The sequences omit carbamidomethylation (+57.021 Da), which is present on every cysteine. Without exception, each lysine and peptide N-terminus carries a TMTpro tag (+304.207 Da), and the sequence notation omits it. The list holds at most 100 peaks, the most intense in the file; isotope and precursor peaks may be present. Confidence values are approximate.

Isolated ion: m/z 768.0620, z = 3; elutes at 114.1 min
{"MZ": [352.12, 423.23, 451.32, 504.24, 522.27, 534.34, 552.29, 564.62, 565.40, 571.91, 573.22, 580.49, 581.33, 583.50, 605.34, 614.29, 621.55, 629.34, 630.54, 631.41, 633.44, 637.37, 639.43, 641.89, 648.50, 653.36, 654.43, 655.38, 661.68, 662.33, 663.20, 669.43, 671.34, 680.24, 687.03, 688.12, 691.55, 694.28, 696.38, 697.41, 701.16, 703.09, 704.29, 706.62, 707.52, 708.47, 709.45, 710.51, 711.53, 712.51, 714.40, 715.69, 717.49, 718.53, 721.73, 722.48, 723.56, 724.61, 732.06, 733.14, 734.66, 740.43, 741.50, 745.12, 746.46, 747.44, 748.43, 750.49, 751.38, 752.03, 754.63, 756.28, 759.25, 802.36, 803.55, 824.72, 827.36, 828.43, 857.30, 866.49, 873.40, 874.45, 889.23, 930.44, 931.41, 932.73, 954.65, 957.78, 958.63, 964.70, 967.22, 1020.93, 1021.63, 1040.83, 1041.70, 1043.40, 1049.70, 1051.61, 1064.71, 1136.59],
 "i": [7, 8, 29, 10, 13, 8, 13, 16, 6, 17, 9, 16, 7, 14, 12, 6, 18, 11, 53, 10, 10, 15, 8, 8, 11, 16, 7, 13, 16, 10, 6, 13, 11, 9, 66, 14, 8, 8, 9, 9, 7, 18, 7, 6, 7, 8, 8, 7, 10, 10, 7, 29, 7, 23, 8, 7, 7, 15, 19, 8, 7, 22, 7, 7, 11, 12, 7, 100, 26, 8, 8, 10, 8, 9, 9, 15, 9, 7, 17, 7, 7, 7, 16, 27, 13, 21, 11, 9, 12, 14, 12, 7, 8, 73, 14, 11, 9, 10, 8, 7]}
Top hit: AQELQQTGVLGAFESSFW, probability 0.90
Mods: only the fixed ones
Precursor mass error: +1.7 ppm
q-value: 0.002
Taxon: Homo sapiens
Peptide ends: one end was not made by the enzyme
What each peak is:
750.49 b12++
1040.83 b17-H2O++
687.03 b10++
630.54 b9++
715.69 b11++
930.44 y8
932.73 b15++
889.23 b14++
824.72 b13++
655.38 y5
931.41 y8 iso1
605.34 a3
1043.40 y9
746.46 b4
504.24 b2
633.44 b3
1049.70 b17++
802.36 y6
874.45 b5
352.12 y2
873.40 y7

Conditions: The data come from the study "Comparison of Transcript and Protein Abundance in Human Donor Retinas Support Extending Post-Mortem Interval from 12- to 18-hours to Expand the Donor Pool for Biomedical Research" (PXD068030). The sample material stems from Homo sapiens. Enzyme used for proteolysis: trypsin. The mass spectrometer used was Orbitrap Eclipse, with CID as the fragmentation method. MS2 resolution: low (0.5 m/z tolerance).